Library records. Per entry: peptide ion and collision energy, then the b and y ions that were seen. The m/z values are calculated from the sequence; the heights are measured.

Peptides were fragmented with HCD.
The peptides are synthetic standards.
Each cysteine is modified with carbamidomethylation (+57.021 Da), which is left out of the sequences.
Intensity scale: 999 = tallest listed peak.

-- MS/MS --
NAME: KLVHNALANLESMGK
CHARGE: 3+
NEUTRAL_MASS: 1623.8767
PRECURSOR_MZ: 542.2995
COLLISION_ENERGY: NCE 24
#m/z | 相対強度 | 帰属
147.113 | 170 | y1
171.131 | 45 | b3^2+
204.134 | 170 | y2
296.682 | 238 | b5^2+
332.200 | 874 | b6^2+
335.175 | 57 | y3
341.255 | 34 | b3
388.742 | 863 | b7^2+
389.692 | 68 | y7^2+
422.207 | 318 | y4
424.261 | 647 | b8^2+
478.314 | 136 | b4
481.283 | 511 | b9^2+
537.825 | 250 | b10^2+
551.249 | 693 | y5
602.346 | 204 | b11^2+
642.822 | 193 | y12^2+
663.394 | 238 | b6
664.333 | 375 | y6
692.356 | 182 | y13^2+
748.898 | 227 | y14^2+
776.478 | 182 | b7
778.376 | 715 | y7
847.515 | 182 | b8
849.413 | 999 | y8
961.558 | 79 | b9
962.498 | 363 | y9

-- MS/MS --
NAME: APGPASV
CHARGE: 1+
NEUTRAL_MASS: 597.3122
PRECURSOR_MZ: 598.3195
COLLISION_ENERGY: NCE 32
#m/z | 相対強度 | 帰属
118.086 | 10 | y1
169.097 | 380 | b2
205.118 | 110 | y2
226.119 | 360 | b3
276.155 | 40 | y3
323.171 | 460 | b4
373.208 | 599 | y4
394.208 | 370 | b5
430.230 | 370 | y5
481.241 | 140 | b6
527.282 | 999 | y6

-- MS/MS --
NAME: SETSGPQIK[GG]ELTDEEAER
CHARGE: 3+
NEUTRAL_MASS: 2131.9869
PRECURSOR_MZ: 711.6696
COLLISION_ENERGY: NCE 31
#m/z | 相対強度 | 帰属
175.119 | 120 | y1
217.082 | 849 | b2
304.162 | 60 | y2
318.130 | 160 | b3
375.199 | 160 | y3
425.183 | 40 | y7^2+
462.183 | 20 | b5
481.725 | 20 | y8^2+
504.241 | 210 | y4
521.762 | 20 | b9^2+
633.284 | 360 | y5
667.315 | 200 | y10^2+
687.294 | 50 | b7
723.857 | 140 | y11^2+
748.311 | 589 | y6
787.886 | 20 | y12^2+
800.378 | 90 | b8
836.413 | 589 | y13^2+
849.358 | 999 | y7
864.924 | 390 | y14^2+
908.440 | 270 | y15^2+
958.963 | 430 | y16^2+
962.443 | 450 | y8
1042.516 | 30 | b9
1091.485 | 519 | y9
1171.559 | 60 | b10
1333.623 | 300 | y10
1446.707 | 100 | y11
1574.766 | 20 | y12

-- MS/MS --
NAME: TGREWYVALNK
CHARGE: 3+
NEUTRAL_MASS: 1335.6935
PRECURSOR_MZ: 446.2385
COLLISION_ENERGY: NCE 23
#m/z | 相対強度 | 帰属
147.113 | 30 | y1
223.142 | 40 | y4^2+
261.156 | 130 | y2
272.676 | 140 | y5^2+
315.178 | 20 | b3
315.653 | 100 | b5^2+
354.208 | 50 | y6^2+
374.240 | 200 | y3
397.185 | 270 | b6^2+
444.220 | 30 | b4
445.277 | 999 | y4
446.719 | 120 | b7^2+
482.238 | 30 | b8^2+
544.345 | 619 | y5
589.819 | 20 | y9^2+
618.330 | 100 | y10^2+
630.299 | 190 | b5
707.409 | 90 | y6
793.363 | 460 | b6
892.431 | 40 | b7
963.468 | 10 | b8

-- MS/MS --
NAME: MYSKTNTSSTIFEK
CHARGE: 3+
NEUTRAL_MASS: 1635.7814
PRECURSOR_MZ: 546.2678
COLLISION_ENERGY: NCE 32
#m/z | 相対強度 | 帰属
147.113 | 545 | y1
276.155 | 340 | y2
295.111 | 295 | b2
382.143 | 23 | b3
423.224 | 954 | y3
536.308 | 340 | y4
611.286 | 45 | b5
628.330 | 522 | y11^2+
637.356 | 318 | y5
671.846 | 954 | y12^2+
724.388 | 726 | y6
753.378 | 999 | y13^2+
811.420 | 636 | y7
826.376 | 45 | b7
912.467 | 295 | y8
1026.510 | 363 | y9
1127.558 | 795 | y10
1255.653 | 45 | y11

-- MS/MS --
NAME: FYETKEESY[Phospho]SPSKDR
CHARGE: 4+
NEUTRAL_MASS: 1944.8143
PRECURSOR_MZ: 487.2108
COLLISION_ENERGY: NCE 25
#m/z | 相対強度 | 帰属
175.119 | 60 | y1
301.666 | 50 | y5^2+
311.139 | 80 | b2
345.182 | 20 | y6^2+
466.697 | 20 | y7^2+
469.205 | 70 | y11^3+
502.887 | 220 | y12^3+
505.273 | 20 | y4
510.213 | 90 | y8^2+
545.901 | 649 | y13^3+
574.735 | 20 | y9^2+
600.256 | 999 | y14^3+
602.326 | 80 | y5
639.256 | 70 | y10^2+
689.358 | 20 | y6
703.303 | 60 | y11^2+
753.827 | 90 | y12^2+

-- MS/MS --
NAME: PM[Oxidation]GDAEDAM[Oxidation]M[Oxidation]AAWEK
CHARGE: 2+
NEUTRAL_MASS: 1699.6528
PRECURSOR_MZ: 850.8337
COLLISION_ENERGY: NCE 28
#m/z | 相対強度 | 帰属
147.113 | 320 | y1
245.095 | 999 | b2
276.155 | 460 | y2
302.117 | 150 | b3
417.144 | 589 | b4
462.235 | 699 | y3
488.181 | 210 | b5
533.272 | 340 | y4
604.309 | 190 | y5
617.224 | 260 | b6
642.765 | 10 | y11^2+
728.790 | 20 | y13^2+
732.250 | 300 | b7
751.344 | 140 | y6
802.307 | 120 | y14^2+
803.288 | 90 | b8
898.380 | 110 | y7
950.323 | 80 | b9
969.417 | 230 | y8
1084.444 | 250 | y9
1097.358 | 30 | b10
1168.396 | 50 | b11
1213.486 | 150 | y10
1239.433 | 150 | b12
1284.524 | 160 | y11
1399.550 | 40 | y12
1425.512 | 50 | b13
1456.572 | 290 | y13
1554.555 | 30 | b14
1603.607 | 20 | y14

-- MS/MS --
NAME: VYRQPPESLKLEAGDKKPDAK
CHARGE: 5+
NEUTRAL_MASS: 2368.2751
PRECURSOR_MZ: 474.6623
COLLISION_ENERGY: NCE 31
#m/z | 相対強度 | 帰属
147.113 | 400 | y1
215.618 | 130 | y4^2+
218.150 | 999 | y2
279.666 | 40 | y5^2+
322.679 | 80 | b5^2+
333.177 | 80 | y3
343.713 | 360 | y6^2+
391.215 | 20 | y11^3+
419.240 | 20 | b3
429.738 | 40 | y8^2+
430.230 | 629 | y4
433.914 | 10 | y12^3+
435.727 | 90 | b7^2+
437.919 | 40 | b11^3+
465.256 | 150 | y9^2+
471.608 | 20 | y13^3+
479.243 | 130 | b8^2+
480.933 | 20 | b12^3+
500.619 | 20 | y14^3+
529.777 | 80 | y10^2+
535.785 | 30 | b9^2+
547.299 | 40 | b4
558.325 | 160 | y5
561.962 | 140 | b15^3+
575.984 | 20 | y16^3+
586.320 | 90 | y11^2+
599.833 | 40 | b10^2+
644.352 | 50 | b5
647.358 | 50 | b17^3+
650.367 | 40 | y12^2+
656.375 | 20 | b11^2+
720.896 | 10 | b12^2+
750.425 | 20 | y14^2+
842.439 | 30 | b15^2+
858.468 | 30 | y8
870.447 | 20 | b7
929.505 | 20 | y9
957.479 | 50 | b8
1070.563 | 60 | b9